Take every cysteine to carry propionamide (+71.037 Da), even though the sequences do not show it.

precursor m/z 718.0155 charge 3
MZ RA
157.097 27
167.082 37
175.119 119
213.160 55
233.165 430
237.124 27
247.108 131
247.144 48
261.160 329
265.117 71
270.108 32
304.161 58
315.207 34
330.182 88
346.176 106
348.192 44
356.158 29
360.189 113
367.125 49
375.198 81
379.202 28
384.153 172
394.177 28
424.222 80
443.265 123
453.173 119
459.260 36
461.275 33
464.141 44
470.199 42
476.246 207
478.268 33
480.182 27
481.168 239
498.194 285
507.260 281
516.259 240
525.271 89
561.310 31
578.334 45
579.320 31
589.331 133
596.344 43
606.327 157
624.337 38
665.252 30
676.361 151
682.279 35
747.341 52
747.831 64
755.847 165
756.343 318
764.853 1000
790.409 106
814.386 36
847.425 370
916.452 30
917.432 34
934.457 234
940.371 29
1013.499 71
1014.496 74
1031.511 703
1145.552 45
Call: FLYTVPN(+0.98)GNNPSGNSLTAER
Confidence: 0.85
Next best: FLYTVPNGN(+0.98)NPSGNSLTAER, 0.10
Modified residues: deamidation on N7
Molecular formula: C93H142N26O33
Cleavages seen: 15 of 19
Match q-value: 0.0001
Source protein: Kynurenine/alpha-aminoadipate aminotransferase, mitochondrial (AADAT, Q5E9N4)
Protein positions: 193-212
Order not fixed by the main ion series: F1-L2, P6-N9
Peaks accounted for for the first candidate:
m/z 764.853: y15(2+)
m/z 1031.511: y10
m/z 233.165: a2
m/z 847.425: y8
m/z 261.160: b2
m/z 756.343: y15-NH3(2+)
m/z 498.194: int PN(+0.98)GNN
m/z 507.260: b4-H2O
m/z 516.259: y10(2+)
m/z 934.457: y9
m/z 476.246: y4
m/z 384.153: int PN(+0.98)GN
m/z 755.847: y15-H2O(2+)
m/z 606.327: b5-H2O
m/z 676.361: y6
m/z 589.331: y5
m/z 247.108: int YT-H2O
m/z 175.119: y1
m/z 790.409: y7
m/z 525.271: b4
m/z 375.198: y3
m/z 424.222: b3
m/z 1014.496: y10-H2O+i
m/z 265.117: int YT
m/z 1013.499: y10-H2O
m/z 304.161: y2
m/z 1145.552: y11
m/z 596.344: a5
m/z 624.337: b5
m/z 814.386: y16(2+)
m/z 917.432: y9-NH3
m/z 270.108: int PN(+0.98)G
m/z 916.452: y9-H2O
m/z 356.158: int NPSG
m/z 237.124: int YT-CO

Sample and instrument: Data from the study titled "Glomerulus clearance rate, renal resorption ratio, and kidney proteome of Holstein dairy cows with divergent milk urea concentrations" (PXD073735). The sample comes from Bos taurus. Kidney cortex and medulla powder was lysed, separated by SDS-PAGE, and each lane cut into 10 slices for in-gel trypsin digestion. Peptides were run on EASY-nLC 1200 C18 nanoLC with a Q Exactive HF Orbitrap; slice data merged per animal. Recorded for this sample: strain: German Holstein; material: kidney cortex and medulla; medium: total mixed ration, 15% crude protein. Digestion protease: trypsin. These spectra were measured on Q Exactive HF.